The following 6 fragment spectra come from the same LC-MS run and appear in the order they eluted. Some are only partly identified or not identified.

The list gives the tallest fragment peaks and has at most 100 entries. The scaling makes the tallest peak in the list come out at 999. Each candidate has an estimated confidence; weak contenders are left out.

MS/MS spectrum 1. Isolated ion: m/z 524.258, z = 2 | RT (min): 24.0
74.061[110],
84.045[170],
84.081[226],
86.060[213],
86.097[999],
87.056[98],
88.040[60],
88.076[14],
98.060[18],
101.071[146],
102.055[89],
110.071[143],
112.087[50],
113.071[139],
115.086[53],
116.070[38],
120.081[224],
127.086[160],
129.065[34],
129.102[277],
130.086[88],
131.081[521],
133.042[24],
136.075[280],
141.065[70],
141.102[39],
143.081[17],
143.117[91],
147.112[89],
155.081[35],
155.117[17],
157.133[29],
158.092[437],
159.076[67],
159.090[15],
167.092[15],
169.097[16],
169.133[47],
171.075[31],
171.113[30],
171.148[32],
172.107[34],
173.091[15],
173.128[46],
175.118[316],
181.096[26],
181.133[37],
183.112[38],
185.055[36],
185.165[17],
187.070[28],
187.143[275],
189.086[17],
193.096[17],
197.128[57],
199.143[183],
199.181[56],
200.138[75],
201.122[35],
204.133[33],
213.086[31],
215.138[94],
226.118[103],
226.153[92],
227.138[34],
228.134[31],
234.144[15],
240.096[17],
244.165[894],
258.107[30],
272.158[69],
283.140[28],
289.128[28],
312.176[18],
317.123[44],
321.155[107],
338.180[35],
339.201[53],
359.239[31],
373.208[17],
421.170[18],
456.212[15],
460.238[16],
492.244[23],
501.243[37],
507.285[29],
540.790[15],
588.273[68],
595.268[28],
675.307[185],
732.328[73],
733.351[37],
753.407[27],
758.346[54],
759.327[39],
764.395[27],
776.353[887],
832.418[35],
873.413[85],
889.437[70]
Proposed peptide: (cam)-TITSSYYR (prob. 85%)
Formula: C46H70N12O16
Calculated mass: 1046.5033 Da
Interpreted peaks: 86.097 (imm L/I); 244.165 (a2); 776.353 (y6); 131.081 (a1); 158.092 (y1-NH3); 175.118 (y1); 136.075 (imm Y); 187.143 (internal-IT-CO); 675.307 (y5); 74.061 (imm T); 321.155 (y2-NH3); 215.138 (internal-IT); 889.437 (y7); 272.158 (b2); 588.273 (y4); 159.076 (b1); 197.128 (internal-IT-H2O); 758.346 (y6-H2O); 112.087 (imm R-NH3); 759.327 (y6-NH3); 501.243 (y3); 338.180 (y2); 171.075 (internal-TS-H2O); 189.086 (internal-TS); 373.208 (b3); 460.238 (b4)

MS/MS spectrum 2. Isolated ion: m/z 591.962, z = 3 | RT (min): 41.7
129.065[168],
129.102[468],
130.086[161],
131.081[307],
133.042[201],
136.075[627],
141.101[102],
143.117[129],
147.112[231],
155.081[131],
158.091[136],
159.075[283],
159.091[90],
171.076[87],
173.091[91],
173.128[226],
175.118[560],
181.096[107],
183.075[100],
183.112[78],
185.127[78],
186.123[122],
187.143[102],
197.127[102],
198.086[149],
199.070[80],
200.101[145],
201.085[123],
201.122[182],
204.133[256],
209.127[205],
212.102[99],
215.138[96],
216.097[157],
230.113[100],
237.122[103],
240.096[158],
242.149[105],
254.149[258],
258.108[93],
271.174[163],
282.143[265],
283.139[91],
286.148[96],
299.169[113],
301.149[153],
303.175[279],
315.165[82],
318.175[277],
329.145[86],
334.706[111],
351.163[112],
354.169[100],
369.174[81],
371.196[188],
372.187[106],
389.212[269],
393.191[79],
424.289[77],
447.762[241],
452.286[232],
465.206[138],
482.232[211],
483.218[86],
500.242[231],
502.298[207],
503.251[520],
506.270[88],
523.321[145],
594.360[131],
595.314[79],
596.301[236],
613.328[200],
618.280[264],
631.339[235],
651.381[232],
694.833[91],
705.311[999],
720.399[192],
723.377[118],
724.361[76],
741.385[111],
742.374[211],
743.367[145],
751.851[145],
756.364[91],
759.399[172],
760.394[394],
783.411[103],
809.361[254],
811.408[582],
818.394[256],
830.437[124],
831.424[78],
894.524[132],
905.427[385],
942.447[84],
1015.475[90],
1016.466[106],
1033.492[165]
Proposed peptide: (cam)-QISNLQQSISDAEQR (prob. 40%)
Interpreted peaks: 705.311 (y6); 175.118 (y1); 503.251 (y4); 905.427 (y8); 303.175 (y2); 282.143 (b2-NH3); 618.280 (y5); 818.394 (y7); 596.301 (b5-NH3); 500.242 (b4); 482.232 (b4-H2O); 613.328 (b5); 1033.492 (y9); 271.174 (a2); 158.091 (a1); 723.377 (b6-H2O); 299.169 (b2); 741.385 (b6); 1016.466 (y9-NH3); 286.148 (y2-NH3); 694.833 (y12^2+); 1015.475 (y9-H2O); 329.145 (internal-AEQ); 483.218 (b4-NH3); 315.165 (internal-ISN); 369.174 (b3-NH3); 595.314 (b5-H2O); 724.361 (b6-NH3)

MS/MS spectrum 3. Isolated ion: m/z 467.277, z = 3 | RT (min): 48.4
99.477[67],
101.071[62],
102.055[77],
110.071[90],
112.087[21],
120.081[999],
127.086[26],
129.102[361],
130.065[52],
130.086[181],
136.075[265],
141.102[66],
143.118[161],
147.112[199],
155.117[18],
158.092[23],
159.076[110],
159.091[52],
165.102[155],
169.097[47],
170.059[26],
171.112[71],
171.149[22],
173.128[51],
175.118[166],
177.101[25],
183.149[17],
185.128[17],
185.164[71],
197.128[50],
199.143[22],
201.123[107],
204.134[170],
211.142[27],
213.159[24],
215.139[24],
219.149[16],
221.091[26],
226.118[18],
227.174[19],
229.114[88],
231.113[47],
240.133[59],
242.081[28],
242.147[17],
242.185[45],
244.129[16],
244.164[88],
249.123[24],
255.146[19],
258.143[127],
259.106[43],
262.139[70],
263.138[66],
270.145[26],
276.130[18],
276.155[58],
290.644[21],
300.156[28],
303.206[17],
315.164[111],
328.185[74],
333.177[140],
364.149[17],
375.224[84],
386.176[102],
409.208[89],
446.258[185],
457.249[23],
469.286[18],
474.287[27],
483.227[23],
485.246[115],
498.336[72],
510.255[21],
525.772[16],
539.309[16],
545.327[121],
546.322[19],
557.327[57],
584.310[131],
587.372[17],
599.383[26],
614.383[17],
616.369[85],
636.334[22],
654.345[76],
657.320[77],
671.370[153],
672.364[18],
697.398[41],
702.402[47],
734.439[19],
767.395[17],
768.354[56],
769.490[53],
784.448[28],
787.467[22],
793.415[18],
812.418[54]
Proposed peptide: KLSLDNLAVLE(cam)K (prob. 75%)
Interpreted peaks: 129.102 (y1-H2O); 147.112 (y1); 446.258 (y3); 130.086 (y1-NH3); 671.370 (b6); 333.177 (y2); 545.327 (y4); 315.164 (y2-H2O); 616.369 (y5); 654.345 (b6-NH3); 557.327 (b5); 242.185 (b2); 784.448 (b7)

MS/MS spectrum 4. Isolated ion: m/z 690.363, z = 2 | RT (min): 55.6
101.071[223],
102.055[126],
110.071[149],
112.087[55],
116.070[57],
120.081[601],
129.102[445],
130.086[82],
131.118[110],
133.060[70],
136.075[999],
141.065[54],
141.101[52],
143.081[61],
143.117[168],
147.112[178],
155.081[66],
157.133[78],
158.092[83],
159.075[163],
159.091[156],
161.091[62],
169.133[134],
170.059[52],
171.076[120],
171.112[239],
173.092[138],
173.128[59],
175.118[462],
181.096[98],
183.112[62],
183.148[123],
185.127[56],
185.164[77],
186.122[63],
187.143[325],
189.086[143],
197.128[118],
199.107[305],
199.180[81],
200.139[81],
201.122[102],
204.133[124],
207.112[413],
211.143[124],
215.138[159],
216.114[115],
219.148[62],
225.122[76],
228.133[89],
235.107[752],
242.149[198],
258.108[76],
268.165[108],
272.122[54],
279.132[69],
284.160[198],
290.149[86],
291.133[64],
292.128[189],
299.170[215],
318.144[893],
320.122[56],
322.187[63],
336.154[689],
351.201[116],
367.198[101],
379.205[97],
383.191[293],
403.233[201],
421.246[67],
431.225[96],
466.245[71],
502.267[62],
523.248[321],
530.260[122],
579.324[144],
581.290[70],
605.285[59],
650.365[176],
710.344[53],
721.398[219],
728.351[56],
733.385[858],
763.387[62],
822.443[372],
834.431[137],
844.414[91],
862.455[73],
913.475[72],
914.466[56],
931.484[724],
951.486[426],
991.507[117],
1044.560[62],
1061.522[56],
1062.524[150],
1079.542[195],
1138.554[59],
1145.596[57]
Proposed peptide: YATLPTPID(cam)FGK (prob. 75%)
Interpreted peaks: 136.075 (imm Y); 318.144 (b3-H2O); 733.385 (y6); 235.107 (b2); 931.484 (y8); 336.154 (b3); 120.081 (imm F); 129.102 (y1-H2O); 207.112 (a2); 187.143 (internal-TL-CO); 523.248 (y4); 199.107 (internal-PT); 383.191 (internal-PID(cam)); 171.112 (internal-PT-CO); 292.128 (internal-D(cam)F-CO); 147.112 (y1); 215.138 (internal-TL); 173.092 (internal-AT); 834.431 (y7); 204.133 (y2); 211.143 (internal-LP); 183.148 (internal-LP-CO); 530.260 (internal-PID(cam)F); 197.128 (internal-TL-H2O); 351.201 (y3); 367.198 (y6^2+); 181.096 (internal-PT-H2O); 431.225 (b4-H2O); 130.086 (y1-NH3); 913.475 (y8-H2O); 466.245 (y8^2+); 581.290 (internal-PTPID(cam)); 155.081 (internal-AT-H2O); 186.122 (y2-H2O); 1044.560 (y9); 320.122 (internal-D(cam)F); 914.466 (y8-NH3)

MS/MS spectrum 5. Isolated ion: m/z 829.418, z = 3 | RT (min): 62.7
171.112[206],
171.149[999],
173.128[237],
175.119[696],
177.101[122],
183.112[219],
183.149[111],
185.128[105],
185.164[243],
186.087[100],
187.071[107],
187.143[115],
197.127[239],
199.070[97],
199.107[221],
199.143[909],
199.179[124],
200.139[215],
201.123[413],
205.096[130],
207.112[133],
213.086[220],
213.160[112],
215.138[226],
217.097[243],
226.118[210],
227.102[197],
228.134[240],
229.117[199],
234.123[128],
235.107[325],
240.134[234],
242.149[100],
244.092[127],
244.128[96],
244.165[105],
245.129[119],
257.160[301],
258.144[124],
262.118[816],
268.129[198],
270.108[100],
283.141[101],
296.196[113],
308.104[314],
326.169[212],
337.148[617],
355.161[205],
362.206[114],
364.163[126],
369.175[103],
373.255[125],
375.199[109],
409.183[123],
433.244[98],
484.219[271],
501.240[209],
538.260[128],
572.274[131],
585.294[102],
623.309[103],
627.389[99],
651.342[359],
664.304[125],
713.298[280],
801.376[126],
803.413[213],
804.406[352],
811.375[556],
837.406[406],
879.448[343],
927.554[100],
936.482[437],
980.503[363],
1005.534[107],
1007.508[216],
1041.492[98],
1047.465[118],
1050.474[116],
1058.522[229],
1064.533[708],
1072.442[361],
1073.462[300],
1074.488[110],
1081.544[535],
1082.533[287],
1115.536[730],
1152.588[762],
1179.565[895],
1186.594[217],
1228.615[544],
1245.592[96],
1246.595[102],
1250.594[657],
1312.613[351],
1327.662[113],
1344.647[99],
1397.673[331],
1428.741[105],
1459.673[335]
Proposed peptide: VVYAFSQDFTVLGGSLSETHAEK picked at isotope +1 (prob. 99%)
Formula: C112H169N27O37
Calculated mass: 2484.2173 Da
Protein's organism: Phaeodactylum tricornutum
Interpreted peaks: 171.149 (a2); 199.143 (b2); 1115.536 (y11); 1228.615 (y12); 837.406 (y16-NH3^2+); 1058.522 (y10); 501.240 (y9^2+); 801.376 (y7); 258.144 (y2-H2O); 362.206 (b3); 1327.662 (y13); 1428.741 (y14); 585.294 (y5); 433.244 (b4); 1041.492 (y10-NH3)

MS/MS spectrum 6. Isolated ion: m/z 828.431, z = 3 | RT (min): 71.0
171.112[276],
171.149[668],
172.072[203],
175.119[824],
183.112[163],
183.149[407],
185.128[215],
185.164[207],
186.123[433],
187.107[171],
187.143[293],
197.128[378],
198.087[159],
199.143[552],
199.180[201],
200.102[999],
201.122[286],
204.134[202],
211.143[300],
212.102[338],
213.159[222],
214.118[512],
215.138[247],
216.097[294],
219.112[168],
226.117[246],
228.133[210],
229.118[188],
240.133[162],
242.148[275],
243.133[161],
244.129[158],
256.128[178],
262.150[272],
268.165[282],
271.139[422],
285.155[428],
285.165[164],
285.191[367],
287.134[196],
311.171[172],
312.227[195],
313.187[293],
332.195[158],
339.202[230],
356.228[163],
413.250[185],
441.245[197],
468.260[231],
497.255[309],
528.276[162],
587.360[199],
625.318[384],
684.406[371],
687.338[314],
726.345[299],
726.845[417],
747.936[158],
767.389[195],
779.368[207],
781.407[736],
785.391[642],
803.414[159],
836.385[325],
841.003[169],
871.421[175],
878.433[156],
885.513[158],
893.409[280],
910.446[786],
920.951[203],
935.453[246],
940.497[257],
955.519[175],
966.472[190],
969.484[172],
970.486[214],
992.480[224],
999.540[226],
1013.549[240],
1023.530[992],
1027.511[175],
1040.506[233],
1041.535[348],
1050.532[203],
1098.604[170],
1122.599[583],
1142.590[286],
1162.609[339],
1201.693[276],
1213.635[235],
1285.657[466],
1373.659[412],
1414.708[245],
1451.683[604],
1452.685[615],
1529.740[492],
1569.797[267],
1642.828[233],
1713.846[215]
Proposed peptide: AGAIAGLSQALDEYVIEGVQHNAR picked at isotope +1 (prob. 98%)
Formula: C107H172N32O36
Calculated mass: 2481.2612 Da
Protein's organism: Phaeodactylum tricornutum
Interpreted peaks: 200.102 (b3); 1023.530 (y9); 175.119 (y1); 910.446 (y8); 781.407 (y7); 1122.599 (y10); 1529.740 (y13); 1285.657 (y11); 285.155 (internal-GVQ); 625.318 (y5); 285.191 (a4); 497.255 (y4); 313.187 (b4); 893.409 (y8-NH3); 242.148 (internal-GAI); 1414.708 (y12); 1642.828 (y14); 1713.846 (y15); 441.245 (b6); 287.134 (internal-SQA); 413.250 (a6)

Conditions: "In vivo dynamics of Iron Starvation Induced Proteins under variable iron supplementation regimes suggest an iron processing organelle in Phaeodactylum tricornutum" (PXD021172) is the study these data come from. The sample was sourced from Phaeodactylum tricornutum. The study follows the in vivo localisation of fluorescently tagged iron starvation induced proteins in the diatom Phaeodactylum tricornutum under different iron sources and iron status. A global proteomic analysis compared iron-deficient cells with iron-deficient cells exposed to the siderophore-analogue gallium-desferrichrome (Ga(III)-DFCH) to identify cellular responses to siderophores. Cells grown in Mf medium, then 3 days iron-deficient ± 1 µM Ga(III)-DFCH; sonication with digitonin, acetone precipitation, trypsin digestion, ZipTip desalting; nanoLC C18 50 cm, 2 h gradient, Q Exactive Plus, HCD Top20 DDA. Experimental condition: material: cells. Enzyme used for proteolysis: trypsin. Run on Q Exactive Plus.